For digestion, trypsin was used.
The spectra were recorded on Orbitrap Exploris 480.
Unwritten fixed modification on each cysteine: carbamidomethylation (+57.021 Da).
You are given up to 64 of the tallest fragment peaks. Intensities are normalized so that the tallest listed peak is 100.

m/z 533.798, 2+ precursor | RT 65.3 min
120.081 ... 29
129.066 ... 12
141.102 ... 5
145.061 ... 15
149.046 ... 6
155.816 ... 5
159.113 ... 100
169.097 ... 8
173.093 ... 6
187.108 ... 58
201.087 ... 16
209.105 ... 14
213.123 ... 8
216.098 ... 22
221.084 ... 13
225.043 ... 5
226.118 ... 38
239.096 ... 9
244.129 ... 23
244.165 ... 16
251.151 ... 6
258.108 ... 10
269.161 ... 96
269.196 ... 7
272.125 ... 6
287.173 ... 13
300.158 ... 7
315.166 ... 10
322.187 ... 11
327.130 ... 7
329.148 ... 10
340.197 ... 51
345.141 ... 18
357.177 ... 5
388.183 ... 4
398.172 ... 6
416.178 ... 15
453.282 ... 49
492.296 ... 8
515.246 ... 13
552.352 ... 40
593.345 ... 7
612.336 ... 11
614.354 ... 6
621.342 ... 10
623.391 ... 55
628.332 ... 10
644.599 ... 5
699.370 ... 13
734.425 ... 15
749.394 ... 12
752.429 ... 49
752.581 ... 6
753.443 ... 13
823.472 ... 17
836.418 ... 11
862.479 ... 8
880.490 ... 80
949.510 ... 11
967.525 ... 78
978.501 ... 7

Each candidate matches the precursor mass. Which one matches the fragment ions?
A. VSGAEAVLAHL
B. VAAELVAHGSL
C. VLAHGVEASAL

A
b and y ions with a match: 13 for A, 1 for B and 1 for C.

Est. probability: 99%
Peak labels: internal GA 129.066, internal SG 145.061, a2 159.113, b2-H2O 169.097, internal AE-CO 173.093, b2 187.108, internal AE 201.087, internal AH 209.105, internal SGA 216.098, b3-H2O 226.118, b3 244.129, y2-H2O 251.151, internal GAE 258.108, y2 269.161, internal AEA 272.125, a4 287.173, internal EAV 300.158, b4 315.166, y3-H2O 322.187, internal GAEA 329.148, y3 340.197, internal SGAE 345.141, y4 453.282, b6 515.246, y5 552.352, y6 623.391, y7-H2O 734.425, y7 752.429, y8 823.472, y9-H2O 862.479, y9 880.490, y10-H2O 949.510, y10 967.525